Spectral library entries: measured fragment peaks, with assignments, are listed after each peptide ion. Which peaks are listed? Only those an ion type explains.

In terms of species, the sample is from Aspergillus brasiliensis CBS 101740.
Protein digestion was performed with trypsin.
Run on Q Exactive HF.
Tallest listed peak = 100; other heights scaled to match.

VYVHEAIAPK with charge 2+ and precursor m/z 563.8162
84.0813 31 K-17 immonium
86.0967 17 L/I immonium
110.0714 41 H immonium
129.1020 80 y1-18
136.0753 52 Y immonium
235.1440 89 a2
244.1649 100 y2
263.1387 51 b2
315.2031 17 y3
383.2157 47 y7^2
432.7473 22 y8^2
499.3271 18 y5
699.3415 30 b6
765.4247 38 y7
812.4329 23 b7
864.4844 24 y8
Confidence in the match: confident, 99%

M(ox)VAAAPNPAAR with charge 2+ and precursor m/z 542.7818
175.1191 30 y1
219.1155 100 a2
247.1118 27 b2
318.1482 41 b3
625.3387 48 y6
696.3718 35 y7
767.4164 54 y8
838.4550 79 y9
Confidence in the match: confident, 99%

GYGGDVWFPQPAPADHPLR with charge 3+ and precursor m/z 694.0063
159.0910 9 W immonium
169.0969 4 internal PA
175.1188 6 y1
193.0968 47 a2
198.1235 12 internal PQ-28
217.1325 3 internal FP-28
221.0918 13 b2
226.1181 49 internal PQ
230.0772 5 internal GGD
245.1265 2 internal FP
278.1120 4 b3
284.1227 3 internal PAD
286.1532 5 internal VW
288.2002 2 y2
306.1590 7 internal WF-28
329.1454 4 internal GGDV
334.1530 5 internal WF
373.1863 5 internal FPQ
385.2557 11 y3
393.1373 3 internal YGGD
394.2078 5 internal PQPA
403.2192 27 y7^2
432.1512 7 b5-18
450.1608 6 b5
487.2668 13 y9^2
521.2319 3 a6
522.3145 52 y4
542.7801 11 y10-17^2
549.2310 8 b6
589.2682 2 internal PAPADH
599.8188 10 y11^2
631.3190 2 internal PADHPL
637.3380 4 y5
673.3576 8 y12^2
708.3731 3 y6
717.2933 4 b7-18
735.3080 4 b7
788.4020 2 y7-17
805.4312 51 y7
864.3609 7 b8-18
876.4655 6 y8
882.3729 6 b8
956.4973 4 y9-17
973.5201 100 y9
1084.5526 4 y10-17
1101.5784 3 y10
1107.4839 4 b10
1198.6333 28 y11
1345.6991 3 y12
Confidence in the match: confident, 99%